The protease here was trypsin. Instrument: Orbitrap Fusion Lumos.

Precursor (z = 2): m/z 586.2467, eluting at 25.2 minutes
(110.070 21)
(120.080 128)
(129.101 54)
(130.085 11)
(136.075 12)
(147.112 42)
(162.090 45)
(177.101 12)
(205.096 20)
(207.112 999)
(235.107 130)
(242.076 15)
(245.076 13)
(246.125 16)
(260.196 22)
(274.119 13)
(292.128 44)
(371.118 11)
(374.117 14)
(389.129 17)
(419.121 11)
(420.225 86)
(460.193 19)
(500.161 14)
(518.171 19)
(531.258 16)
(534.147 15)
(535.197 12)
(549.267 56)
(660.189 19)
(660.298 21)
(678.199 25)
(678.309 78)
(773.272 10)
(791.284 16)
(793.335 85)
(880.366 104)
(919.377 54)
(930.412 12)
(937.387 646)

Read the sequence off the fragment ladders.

The neutral mass of the precursor (m/z 586.2467, 2+) is 1170.479 Da.

y ladder, starting at 19.018 for water plus a proton, read from the C-terminus:
y1 147.112: +128.094 = K
y2 260.196: +113.084 = L/I
y3 420.225: +160.029 = C(+57.02)
y4 549.267: +129.042 = E
y5 678.309: +129.042 = E
y6 793.335: +115.026 = D
y7 880.366: +87.031 = S
y8 937.387: +57.021 = G
From the end of the y ladder to the whole peptide (MH+): 234.10 = possibly A + Y, or F + S, or H + P (order not shown)

b ladder from the N-terminus, baseline proton = 1.007:
b2 235.107: +234.100 = possibly A + Y, or F + S, or H + P (order not shown)
b3 292.128: +57.021 = G

From these steps alone: <234.100>GSDEEC(cam)LK. Read L as L or I.

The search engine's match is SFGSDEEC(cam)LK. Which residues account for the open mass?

Gap 234.100 -> SF (234.100)
Total: 1170.486 Da calculated, 1170.479 Da from the precursor.

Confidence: very strong, 99%
Matched peaks: 120.080 imm(F) | 129.101 y1-H2O | 130.085 y1-NH3 | 147.112 y1 | 177.101 internal FG-CO | 205.096 internal FG | 207.112 a2 | 235.107 b2 | 245.076 internal DE | 260.196 y2 | 274.119 b3-H2O | 292.128 b3 | 374.117 internal DEE | 389.129 internal GSDE | 419.121 internal EEC(cam) | 420.225 y3 | 460.193 y8-H2O²⁺ | 531.258 y4-H2O | 534.147 internal DEEC(cam) | 549.267 y4 | 660.298 y5-H2O | 678.309 y5 | 793.335 y6 | 880.366 y7 | 919.377 y8-H2O | 937.387 y8